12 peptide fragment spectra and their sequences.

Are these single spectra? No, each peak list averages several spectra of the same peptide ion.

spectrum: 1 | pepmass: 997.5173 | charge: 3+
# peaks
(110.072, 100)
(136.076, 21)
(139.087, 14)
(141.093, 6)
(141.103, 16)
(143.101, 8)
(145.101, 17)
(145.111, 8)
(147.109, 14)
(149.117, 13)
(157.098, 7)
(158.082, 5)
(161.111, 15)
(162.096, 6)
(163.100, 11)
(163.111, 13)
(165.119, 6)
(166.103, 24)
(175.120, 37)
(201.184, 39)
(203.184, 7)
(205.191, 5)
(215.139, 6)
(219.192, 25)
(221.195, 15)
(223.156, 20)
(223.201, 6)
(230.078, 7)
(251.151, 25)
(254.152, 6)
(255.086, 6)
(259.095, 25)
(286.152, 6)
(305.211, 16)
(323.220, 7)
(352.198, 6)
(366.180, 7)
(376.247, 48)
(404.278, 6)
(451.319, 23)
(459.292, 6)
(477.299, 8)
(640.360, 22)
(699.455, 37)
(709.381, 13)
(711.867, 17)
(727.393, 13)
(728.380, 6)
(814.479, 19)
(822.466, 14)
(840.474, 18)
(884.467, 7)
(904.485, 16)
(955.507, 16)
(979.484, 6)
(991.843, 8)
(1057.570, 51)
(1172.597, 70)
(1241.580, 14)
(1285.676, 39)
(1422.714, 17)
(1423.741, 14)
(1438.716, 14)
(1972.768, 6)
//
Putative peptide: (itraq8)-ATYSIN(deam)NDGITLHLN(deam)GADDLGLIQR [good]
Peak identities: 175.120 [y1]; 699.455 [y6]; 814.479 [y7]; 1057.570 [y10]; 1172.597 [y11]; 1285.676 [y12]; 1422.714 [y13]; 711.867 [y13++]; 376.247 [b1]; 477.299 [b2]; 640.360 [b3]; 727.393 [b4]; 840.474 [b5]; 955.507 [b6]; 1241.580 [b9]; 286.152 [y2-NH3]; 459.292 [b2-H2O]; 709.381 [b4-H2O]; 822.466 [b5-H2O]; 1438.716 [b11-NH3]; 991.843 [prec-NH3+++]; 215.139 [int. IT]; 223.156 [int. LH-CO]; 230.078 [int. N(deam)N]; 251.151 [int. LH]; 352.198 [int. TLH]; 366.180 [int. HLN(deam)]; 110.072 [Imm-H]; 136.076 [Imm-Y]; 305.211 [tag ion]

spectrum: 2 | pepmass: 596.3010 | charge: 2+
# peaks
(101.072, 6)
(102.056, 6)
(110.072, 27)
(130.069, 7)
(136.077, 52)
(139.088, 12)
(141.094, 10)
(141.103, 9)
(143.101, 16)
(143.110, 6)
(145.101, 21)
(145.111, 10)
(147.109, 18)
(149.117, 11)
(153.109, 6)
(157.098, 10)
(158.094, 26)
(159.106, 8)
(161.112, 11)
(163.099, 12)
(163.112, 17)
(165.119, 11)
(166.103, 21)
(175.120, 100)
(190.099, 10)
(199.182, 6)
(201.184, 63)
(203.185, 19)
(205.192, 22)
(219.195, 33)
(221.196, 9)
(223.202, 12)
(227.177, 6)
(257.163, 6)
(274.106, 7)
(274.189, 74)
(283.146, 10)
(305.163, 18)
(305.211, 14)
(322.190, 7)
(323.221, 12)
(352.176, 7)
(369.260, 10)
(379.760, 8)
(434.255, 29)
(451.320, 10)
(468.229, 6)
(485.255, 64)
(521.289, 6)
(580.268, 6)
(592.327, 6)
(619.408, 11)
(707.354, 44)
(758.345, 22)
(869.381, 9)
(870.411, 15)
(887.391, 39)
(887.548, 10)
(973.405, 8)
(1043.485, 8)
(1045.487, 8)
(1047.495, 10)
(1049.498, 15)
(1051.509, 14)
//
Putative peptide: (itraq8)-ESADYFR [firm]
Peak identities: 175.120 [y1]; 322.190 [y2]; 485.255 [y3]; 758.345 [y6]; 434.255 [b1]; 521.289 [b2]; 592.327 [b3]; 707.354 [b4]; 870.411 [b5]; 158.094 [y1-NH3]; 305.163 [y2-NH3]; 468.229 [y3-NH3]; 274.106 [int. SAD]; 102.056 [Imm-E]; 136.077 [Imm-Y]; 305.211 [tag ion]

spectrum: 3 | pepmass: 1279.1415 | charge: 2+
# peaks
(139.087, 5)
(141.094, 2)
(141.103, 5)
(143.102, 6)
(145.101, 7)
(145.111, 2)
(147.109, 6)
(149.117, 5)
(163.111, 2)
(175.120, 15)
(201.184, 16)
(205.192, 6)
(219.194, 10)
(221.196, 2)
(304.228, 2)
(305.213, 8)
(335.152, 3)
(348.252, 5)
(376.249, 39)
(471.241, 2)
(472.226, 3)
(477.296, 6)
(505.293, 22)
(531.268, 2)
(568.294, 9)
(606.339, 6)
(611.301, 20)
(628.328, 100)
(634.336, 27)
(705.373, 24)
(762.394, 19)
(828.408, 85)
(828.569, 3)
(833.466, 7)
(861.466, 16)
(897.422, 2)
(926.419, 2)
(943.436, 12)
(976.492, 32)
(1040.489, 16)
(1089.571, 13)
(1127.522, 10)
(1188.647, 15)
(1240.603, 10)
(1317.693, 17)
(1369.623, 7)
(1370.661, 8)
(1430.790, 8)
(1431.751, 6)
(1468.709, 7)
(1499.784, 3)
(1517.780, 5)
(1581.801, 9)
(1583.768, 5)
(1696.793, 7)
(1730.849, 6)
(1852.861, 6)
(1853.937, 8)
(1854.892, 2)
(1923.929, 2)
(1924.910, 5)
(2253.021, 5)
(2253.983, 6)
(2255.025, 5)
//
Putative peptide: (itraq8)-AEEAGVDLVEISPN(deam)AEPPVC(cam)R [firm]
Peak identities: 175.120 [y1]; 335.152 [y2]; 531.268 [y4]; 628.328 [y5]; 828.408 [y7]; 943.436 [y8]; 1040.489 [y9]; 1127.522 [y10]; 1240.603 [y11]; 1369.623 [y12]; 1468.709 [y13]; 1581.801 [y14]; 1696.793 [y15]; 1923.929 [y18]; 376.249 [b1]; 505.293 [b2]; 634.336 [b3]; 705.373 [b4]; 762.394 [b5]; 861.466 [b6]; 976.492 [b7]; 1089.571 [b8]; 1188.647 [b9]; 1317.693 [b10]; 1430.790 [b11]; 1517.780 [b12]; 611.301 [y5-NH3]; 926.419 [y8-NH3]; 1499.784 [b12-H2O]; 348.252 [a1]; 477.296 [a2]; 606.339 [a3]; 833.466 [a6]; 305.213 [tag ion]; 1924.910 [y18 13C]

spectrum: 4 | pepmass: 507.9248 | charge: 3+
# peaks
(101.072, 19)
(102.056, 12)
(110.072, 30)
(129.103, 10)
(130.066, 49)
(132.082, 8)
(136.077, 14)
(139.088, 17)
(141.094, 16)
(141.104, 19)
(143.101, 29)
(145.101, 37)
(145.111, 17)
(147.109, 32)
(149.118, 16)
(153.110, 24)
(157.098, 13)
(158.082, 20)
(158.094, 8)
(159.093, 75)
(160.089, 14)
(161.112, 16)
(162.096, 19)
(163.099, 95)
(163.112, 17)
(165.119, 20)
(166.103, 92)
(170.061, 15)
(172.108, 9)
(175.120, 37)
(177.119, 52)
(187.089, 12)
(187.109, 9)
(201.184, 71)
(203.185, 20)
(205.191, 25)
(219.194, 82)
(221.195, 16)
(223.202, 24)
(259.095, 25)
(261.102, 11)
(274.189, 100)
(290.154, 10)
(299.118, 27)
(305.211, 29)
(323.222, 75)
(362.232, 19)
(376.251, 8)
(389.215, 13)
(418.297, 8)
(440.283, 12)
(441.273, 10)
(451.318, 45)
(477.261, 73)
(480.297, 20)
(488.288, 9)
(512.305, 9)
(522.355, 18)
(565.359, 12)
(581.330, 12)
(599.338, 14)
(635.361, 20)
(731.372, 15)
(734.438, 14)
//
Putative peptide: (itraq8)-GDWQNEVN(deam)VR [firm]
Peak identities: 175.120 [y1]; 274.189 [y2]; 389.215 [y3]; 488.288 [y4]; 731.372 [y6]; 362.232 [b1]; 477.261 [b2]; 158.094 [y1-NH3]; 635.361 [a3]; 101.072 [Imm-Q]; 102.056 [Imm-E]; 159.093 [Imm-W]; 305.211 [tag ion]

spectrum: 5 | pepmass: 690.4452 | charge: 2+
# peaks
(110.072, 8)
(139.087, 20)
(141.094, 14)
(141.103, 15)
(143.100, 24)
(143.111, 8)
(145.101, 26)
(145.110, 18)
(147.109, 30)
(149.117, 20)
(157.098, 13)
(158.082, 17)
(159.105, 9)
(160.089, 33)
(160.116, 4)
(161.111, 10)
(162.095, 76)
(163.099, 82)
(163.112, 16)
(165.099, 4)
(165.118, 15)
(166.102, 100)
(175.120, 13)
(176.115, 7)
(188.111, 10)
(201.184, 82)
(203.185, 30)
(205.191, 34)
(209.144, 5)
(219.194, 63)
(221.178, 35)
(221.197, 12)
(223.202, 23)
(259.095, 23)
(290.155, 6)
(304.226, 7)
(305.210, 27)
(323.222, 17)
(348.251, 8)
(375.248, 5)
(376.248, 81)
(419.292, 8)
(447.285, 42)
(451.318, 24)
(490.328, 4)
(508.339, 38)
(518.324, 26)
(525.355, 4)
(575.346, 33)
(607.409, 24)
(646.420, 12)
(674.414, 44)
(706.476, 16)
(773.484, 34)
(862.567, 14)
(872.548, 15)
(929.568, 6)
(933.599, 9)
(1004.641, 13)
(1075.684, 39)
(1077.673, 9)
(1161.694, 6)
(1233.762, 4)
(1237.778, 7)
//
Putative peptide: (itraq8)-AAAGVVVGK(itraq8) [firm]
Peak identities: 451.318 [y1]; 508.339 [y2]; 607.409 [y3]; 706.476 [y4]; 862.567 [y6]; 933.599 [y7]; 1004.641 [y8]; 376.248 [b1]; 447.285 [b2]; 518.324 [b3]; 575.346 [b4]; 674.414 [b5]; 773.484 [b6]; 872.548 [b7]; 929.568 [b8]; 348.251 [a1]; 419.292 [a2]; 490.328 [a3]; 646.420 [a5]; 305.210 [tag ion]

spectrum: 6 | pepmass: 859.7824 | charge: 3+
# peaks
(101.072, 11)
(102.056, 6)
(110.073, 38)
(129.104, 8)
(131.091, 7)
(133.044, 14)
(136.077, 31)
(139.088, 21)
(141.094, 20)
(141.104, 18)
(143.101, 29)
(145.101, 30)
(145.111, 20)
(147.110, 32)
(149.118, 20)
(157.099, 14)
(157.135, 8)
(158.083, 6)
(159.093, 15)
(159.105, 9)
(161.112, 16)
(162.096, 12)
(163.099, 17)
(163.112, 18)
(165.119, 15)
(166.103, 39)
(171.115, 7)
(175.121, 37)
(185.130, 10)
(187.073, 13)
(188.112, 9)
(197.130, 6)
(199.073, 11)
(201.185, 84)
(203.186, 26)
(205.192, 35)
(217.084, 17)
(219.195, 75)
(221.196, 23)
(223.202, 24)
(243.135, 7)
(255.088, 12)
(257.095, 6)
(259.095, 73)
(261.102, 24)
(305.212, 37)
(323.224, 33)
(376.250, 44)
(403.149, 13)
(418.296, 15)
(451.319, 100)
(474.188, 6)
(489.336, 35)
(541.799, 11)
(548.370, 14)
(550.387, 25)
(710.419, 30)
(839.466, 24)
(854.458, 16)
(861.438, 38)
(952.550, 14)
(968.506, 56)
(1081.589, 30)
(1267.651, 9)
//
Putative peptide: (itraq8)-ALSYN(deam)NIADTDAALEC(cam)VK(itraq8) [good]
Peak identities: 451.319 [y1]; 550.387 [y2]; 710.419 [y3]; 839.466 [y4]; 952.550 [y5]; 376.250 [b1]; 489.336 [b2]; 854.458 [b5]; 968.506 [b6]; 1081.589 [b7]; 1267.651 [b9]; 548.370 [a3]; 403.149 [int. ADTD]; 102.056 [Imm-E]; 133.044 [Imm-C(cam)]; 136.077 [Imm-Y]; 305.212 [tag ion]

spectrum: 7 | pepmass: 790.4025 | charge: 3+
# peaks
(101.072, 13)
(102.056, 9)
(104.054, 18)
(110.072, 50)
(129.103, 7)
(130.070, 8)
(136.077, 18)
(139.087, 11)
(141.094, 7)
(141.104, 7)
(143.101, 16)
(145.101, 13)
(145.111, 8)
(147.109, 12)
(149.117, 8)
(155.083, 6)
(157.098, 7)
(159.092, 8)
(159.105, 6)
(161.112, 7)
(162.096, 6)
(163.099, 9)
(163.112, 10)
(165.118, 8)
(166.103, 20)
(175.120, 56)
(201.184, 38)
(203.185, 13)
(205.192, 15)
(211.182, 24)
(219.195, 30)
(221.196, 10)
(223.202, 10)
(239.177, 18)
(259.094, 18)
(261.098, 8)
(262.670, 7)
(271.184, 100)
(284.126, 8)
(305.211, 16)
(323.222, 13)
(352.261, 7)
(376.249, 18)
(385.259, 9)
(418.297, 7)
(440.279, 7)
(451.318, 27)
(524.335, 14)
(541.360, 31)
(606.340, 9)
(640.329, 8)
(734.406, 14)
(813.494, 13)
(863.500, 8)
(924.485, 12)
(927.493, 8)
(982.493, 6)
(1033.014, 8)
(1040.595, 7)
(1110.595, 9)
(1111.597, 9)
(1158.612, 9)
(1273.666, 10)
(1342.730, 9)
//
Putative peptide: (itraq8)-ATEQLSSMEMMAVDPLRR [good]
Peak identities: 175.120 [y1]; 541.360 [y4]; 271.184 [y4++]; 376.249 [b1]; 606.340 [b3]; 734.406 [b4]; 524.335 [y4-NH3]; 262.670 [y4-NH3++]; 101.072 [Imm-Q]; 102.056 [Imm-E]; 104.054 [Imm-M]; 305.211 [tag ion]

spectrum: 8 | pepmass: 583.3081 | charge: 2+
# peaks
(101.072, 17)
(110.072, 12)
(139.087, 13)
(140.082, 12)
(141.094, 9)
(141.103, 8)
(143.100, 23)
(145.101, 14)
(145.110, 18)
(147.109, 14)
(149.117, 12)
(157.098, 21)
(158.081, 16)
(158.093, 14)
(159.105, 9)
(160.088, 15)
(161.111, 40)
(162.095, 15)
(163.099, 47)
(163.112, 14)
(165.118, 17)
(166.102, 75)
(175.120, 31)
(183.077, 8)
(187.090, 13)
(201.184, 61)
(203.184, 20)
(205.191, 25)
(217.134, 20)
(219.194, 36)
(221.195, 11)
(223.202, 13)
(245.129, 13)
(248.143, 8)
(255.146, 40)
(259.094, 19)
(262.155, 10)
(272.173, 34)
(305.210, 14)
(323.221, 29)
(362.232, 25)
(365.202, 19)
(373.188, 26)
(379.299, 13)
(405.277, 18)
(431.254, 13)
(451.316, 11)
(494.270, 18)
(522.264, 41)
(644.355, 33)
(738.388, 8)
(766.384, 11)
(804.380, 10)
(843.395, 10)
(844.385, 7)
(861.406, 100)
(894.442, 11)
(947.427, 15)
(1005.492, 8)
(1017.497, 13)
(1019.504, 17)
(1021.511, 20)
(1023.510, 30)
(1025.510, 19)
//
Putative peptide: (itraq8)-GC(cam)PFQPR [firm]
Peak identities: 175.120 [y1]; 272.173 [y2]; 644.355 [y5]; 804.380 [y6]; 362.232 [b1]; 522.264 [b2]; 766.384 [b4]; 894.442 [b5]; 158.093 [y1-NH3]; 255.146 [y2-NH3]; 494.270 [a2]; 738.388 [a4]; 373.188 [int. PFQ]; 101.072 [Imm-Q]; 305.210 [tag ion]

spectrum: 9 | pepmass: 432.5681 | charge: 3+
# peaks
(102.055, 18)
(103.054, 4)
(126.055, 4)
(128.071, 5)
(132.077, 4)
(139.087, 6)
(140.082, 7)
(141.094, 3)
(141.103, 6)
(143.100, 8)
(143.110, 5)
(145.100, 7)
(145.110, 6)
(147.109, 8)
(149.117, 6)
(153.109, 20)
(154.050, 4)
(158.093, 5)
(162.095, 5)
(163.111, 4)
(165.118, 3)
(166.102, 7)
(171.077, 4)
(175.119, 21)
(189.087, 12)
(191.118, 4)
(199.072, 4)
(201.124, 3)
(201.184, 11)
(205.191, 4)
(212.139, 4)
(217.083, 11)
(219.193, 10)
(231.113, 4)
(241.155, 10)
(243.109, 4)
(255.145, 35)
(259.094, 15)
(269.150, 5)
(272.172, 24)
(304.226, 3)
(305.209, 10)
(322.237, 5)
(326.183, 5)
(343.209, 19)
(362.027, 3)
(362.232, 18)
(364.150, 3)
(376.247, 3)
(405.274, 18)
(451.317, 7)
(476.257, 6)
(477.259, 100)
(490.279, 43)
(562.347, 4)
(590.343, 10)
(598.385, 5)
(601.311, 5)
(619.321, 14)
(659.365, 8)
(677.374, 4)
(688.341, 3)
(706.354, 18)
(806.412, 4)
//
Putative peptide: (itraq8)-GDISEFAPR [firm]
Peak identities: 175.119 [y1]; 272.172 [y2]; 343.209 [y3]; 490.279 [y4]; 619.321 [y5]; 706.354 [y6]; 362.232 [b1]; 477.259 [b2]; 590.343 [b3]; 677.374 [b4]; 806.412 [b5]; 158.093 [y1-NH3]; 255.145 [y2-NH3]; 326.183 [y3-NH3]; 601.311 [y5-H2O]; 688.341 [y6-H2O]; 659.365 [b4-H2O]; 562.347 [a3]; 189.087 [int. SE-CO]; 199.072 [int. SE-H2O]; 201.124 [int. IS]; 217.083 [int. SE]; 364.150 [int. SEF]; 102.055 [Imm-E]; 305.209 [tag ion]

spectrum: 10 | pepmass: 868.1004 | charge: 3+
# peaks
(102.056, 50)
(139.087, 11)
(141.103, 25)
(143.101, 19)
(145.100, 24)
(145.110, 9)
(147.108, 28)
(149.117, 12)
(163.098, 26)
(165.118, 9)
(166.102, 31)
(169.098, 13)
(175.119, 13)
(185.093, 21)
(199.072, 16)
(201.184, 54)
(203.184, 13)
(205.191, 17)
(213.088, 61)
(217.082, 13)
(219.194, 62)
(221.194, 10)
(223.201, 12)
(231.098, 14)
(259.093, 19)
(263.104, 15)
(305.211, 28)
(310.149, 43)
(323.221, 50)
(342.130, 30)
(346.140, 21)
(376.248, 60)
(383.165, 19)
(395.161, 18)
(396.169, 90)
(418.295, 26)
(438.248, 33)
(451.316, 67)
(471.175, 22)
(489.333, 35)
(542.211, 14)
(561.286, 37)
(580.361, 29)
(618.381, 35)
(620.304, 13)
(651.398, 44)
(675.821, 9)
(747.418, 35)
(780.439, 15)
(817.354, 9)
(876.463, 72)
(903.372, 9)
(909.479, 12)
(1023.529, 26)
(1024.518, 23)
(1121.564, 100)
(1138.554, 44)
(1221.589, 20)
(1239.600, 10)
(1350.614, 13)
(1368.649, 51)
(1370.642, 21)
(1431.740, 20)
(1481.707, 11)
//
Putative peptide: (itraq8)-ALEEEFDTEIPDEEAEK(itraq8) [firm]
Peak identities: 451.316 [y1]; 580.361 [y2]; 651.398 [y3]; 780.439 [y4]; 909.479 [y5]; 1024.518 [y6]; 1121.564 [y7]; 561.286 [y7++]; 376.248 [b1]; 489.333 [b2]; 618.381 [b3]; 747.418 [b4]; 876.463 [b5]; 1023.529 [b6]; 1138.554 [b7]; 1239.600 [b8]; 1368.649 [b9]; 1221.589 [b8-H2O]; 185.093 [int. PD-CO]; 199.072 [int. DT-H2O]; 213.088 [int. PD]; 217.082 [int. DT]; 231.098 [int. TE]; 259.093 [int. EE]; 263.104 [int. FD]; 342.130 [int. PDE]; 471.175 [int. PDEE]; 542.211 [int. PDEEA]; 102.056 [Imm-E]; 305.211 [tag ion]

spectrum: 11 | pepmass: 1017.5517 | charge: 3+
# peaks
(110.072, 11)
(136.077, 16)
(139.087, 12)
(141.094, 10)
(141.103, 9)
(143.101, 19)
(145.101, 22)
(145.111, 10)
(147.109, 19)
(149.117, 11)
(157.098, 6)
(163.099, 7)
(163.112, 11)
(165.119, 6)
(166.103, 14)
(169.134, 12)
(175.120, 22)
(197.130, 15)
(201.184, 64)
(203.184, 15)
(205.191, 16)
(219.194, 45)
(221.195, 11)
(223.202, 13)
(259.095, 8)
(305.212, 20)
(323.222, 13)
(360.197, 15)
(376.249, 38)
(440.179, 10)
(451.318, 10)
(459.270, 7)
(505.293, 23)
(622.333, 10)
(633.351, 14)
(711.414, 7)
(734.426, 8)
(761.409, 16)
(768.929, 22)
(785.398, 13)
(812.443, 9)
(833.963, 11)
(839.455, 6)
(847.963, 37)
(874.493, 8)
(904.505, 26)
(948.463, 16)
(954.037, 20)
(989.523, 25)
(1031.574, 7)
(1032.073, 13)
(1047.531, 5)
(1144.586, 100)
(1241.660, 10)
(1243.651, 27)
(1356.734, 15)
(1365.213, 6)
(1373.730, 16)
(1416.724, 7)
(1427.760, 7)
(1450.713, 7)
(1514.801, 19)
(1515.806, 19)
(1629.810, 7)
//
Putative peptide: (itraq8)-AEQQLDK(itraq8)DSAIVPVYYYVNAR [firm]
Peak identities: 175.120 [y1]; 360.197 [y3]; 459.270 [y4]; 622.333 [y5]; 785.398 [y6]; 948.463 [y7]; 1047.531 [y8]; 1144.586 [y9]; 1243.651 [y10]; 1356.734 [y11]; 1427.760 [y12]; 1514.801 [y13]; 1629.810 [y14]; 1031.574 [y15++]; 376.249 [b1]; 505.293 [b2]; 633.351 [b3]; 761.409 [b4]; 874.493 [b5]; 989.523 [b6]; 711.414 [b7++]; 768.929 [b8++]; 812.443 [b9++]; 847.963 [b10++]; 904.505 [b11++]; 954.037 [b12++]; 839.455 [b10-NH3++]; 169.134 [int. VP-CO]; 197.130 [int. VP]; 136.077 [Imm-Y]; 305.212 [tag ion]; 1032.073 [y15++ 13C]; 1515.806 [y13 13C]

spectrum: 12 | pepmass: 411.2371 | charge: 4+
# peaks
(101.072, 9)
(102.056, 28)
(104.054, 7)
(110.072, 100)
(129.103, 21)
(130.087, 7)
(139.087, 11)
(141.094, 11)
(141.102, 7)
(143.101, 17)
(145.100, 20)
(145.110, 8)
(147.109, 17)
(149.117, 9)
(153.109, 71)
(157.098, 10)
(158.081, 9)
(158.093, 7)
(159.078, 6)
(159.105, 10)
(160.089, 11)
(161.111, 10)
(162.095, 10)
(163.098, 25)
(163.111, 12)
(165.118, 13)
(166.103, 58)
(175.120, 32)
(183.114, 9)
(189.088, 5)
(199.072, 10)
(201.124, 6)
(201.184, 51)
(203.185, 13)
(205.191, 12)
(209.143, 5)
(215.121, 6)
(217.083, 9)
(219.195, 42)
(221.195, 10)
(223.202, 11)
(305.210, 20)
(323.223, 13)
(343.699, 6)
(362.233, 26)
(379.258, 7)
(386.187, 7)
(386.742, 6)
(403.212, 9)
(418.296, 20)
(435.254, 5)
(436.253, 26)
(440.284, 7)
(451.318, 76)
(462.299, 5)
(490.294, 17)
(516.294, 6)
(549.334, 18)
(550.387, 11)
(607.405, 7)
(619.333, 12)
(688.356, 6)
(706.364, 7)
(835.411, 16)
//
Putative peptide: (itraq8)-GQESEVTGVK(itraq8) [firm]
Peak identities: 451.318 [y1]; 550.387 [y2]; 607.405 [y3]; 362.233 [b1]; 490.294 [b2]; 619.333 [b3]; 706.364 [b4]; 835.411 [b5]; 688.356 [b4-H2O]; 462.299 [a2]; 101.072 [Imm-Q]; 102.056 [Imm-E]; 305.210 [tag ion]

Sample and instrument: Species: Escherichia coli. Fragmentation method: HCD.